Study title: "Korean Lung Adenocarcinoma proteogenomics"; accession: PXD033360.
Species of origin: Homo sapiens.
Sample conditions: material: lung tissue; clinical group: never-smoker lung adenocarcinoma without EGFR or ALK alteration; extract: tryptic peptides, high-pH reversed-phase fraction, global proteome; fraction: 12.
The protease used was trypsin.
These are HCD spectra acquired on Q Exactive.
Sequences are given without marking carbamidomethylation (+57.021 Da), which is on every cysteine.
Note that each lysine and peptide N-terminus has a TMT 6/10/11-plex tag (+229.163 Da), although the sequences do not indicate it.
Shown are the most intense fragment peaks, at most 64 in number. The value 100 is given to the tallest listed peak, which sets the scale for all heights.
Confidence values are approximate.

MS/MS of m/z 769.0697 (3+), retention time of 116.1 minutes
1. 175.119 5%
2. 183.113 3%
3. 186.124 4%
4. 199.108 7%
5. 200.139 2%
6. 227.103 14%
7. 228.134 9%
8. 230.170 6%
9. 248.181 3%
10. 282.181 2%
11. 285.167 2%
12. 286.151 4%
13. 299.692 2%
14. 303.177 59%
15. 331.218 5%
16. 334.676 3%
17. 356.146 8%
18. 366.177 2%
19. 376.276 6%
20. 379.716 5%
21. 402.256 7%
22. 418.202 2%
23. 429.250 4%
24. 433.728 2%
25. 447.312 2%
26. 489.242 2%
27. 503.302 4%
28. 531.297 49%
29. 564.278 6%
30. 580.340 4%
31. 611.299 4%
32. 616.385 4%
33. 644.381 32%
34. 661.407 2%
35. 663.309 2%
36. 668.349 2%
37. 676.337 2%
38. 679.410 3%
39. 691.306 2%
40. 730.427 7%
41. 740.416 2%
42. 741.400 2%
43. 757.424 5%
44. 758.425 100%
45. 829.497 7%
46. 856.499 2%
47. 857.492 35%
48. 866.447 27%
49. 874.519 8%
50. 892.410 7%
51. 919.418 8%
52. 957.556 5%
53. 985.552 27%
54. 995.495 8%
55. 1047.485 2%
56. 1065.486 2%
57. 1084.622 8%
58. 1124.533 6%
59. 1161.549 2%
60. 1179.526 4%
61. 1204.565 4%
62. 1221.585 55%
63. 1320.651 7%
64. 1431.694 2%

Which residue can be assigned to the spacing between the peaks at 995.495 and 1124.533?
Gap 129.038: glutamate (E), residue mass 129.043.

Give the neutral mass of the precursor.
Computed: 2304.187 Da. Method: (m/z − 1.00728) × 3.

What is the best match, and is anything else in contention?
TAELNVQVPEEPTHLDQR
Posterior probability: 0.98
Lower-ranked matches: none

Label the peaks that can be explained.
175.119,y1
199.108,int PT
200.139,int LN-CO
227.103,int PE
228.134,int LN
230.170,cleaved tag
285.167,y2-H2O
286.151,y2-NH3
303.177,y2
331.218,b1
334.676,y5 2+
356.146,int PEE
366.177,int HLD
402.256,b2
418.202,y3
433.728,y7 2+
489.242,y8-H2O 2+
503.302,a3
531.297,b3
564.278,int PTHLD
611.299,y10 2+
616.385,a4
644.381,b4
668.349,y5
691.306,int PEEPTH
730.427,a5
740.416,b5-H2O
741.400,b5-NH3
758.425,b5
829.497,a6
857.492,b6
866.447,y7
957.556,a7
985.552,b7
995.495,y8
1084.622,b8
1124.533,y9
1204.565,y10-NH3
1221.585,y10
1320.651,y11
1431.694,y12-NH3

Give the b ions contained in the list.
b1, b2, b3, b4, b5, b6, b7 and b8.

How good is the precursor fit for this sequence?
Against the calculated m/z of 769.0710, the error is -1.7 ppm.

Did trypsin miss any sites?
Missed sites: 0.

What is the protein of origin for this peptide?
Transport and Golgi organization protein 1 homolog (MIA3, Q5JRA6), residues 1071 to 1088.